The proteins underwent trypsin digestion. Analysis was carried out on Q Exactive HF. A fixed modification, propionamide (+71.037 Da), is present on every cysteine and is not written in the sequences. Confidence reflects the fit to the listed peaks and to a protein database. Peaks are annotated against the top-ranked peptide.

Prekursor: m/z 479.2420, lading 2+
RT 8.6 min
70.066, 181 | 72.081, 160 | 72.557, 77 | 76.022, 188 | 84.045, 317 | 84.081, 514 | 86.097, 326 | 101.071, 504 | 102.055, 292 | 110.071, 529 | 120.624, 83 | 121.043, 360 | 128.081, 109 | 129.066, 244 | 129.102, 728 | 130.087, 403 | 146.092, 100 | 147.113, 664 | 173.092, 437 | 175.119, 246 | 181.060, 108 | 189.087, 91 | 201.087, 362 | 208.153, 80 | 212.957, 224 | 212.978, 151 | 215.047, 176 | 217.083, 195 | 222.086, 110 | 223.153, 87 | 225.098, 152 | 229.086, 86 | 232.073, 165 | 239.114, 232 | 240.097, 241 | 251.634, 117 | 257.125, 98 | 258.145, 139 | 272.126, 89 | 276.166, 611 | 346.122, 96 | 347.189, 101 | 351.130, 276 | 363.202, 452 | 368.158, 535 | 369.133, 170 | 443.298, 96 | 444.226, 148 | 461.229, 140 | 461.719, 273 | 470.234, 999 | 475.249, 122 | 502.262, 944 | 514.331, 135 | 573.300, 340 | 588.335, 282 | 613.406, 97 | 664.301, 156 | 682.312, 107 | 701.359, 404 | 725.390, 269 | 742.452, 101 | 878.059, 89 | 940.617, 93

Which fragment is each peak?
- y1, 175.12
- y2, 276.17
- y4, 502.26
- y4++, 251.63
- y5, 573.30
- y6, 701.36
- b2, 257.13
- b6, 682.31
- b2-H2O, 239.11
- b2-NH3, 240.10
- b3-NH3, 368.16
- b6-H2O, 664.30
- a1, 101.07
- prec-H2O++, 470.23
- immonium P, 70.07
- immonium E-H2O, 84.05
- immonium E, 102.06

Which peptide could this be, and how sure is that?
QQQAPETR
Estimated probability: 0.99